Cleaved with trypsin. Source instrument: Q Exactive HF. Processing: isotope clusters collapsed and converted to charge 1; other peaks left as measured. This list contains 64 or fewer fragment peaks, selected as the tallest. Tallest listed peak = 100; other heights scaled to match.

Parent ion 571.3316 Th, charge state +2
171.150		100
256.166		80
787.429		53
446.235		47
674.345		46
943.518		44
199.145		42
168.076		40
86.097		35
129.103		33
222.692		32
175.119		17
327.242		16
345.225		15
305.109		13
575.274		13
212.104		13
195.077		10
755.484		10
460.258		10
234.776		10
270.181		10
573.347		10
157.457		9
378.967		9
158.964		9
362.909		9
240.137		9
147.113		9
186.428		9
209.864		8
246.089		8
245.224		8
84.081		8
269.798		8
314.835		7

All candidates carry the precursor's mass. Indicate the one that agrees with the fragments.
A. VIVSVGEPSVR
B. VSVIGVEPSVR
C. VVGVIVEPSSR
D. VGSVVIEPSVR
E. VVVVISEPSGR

C, which is VVGVIVEPSSR.

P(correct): 0.99
Labelled peaks: 175.12 is y1+; 446.24 is y4+; 575.27 is y5+; 674.35 is y6+; 787.43 is y7+; 943.52 is y9+; 199.15 is b2+; 256.17 is b3+; 171.15 is a2+; 270.18 is int GVI; 86.10 is immonium L/I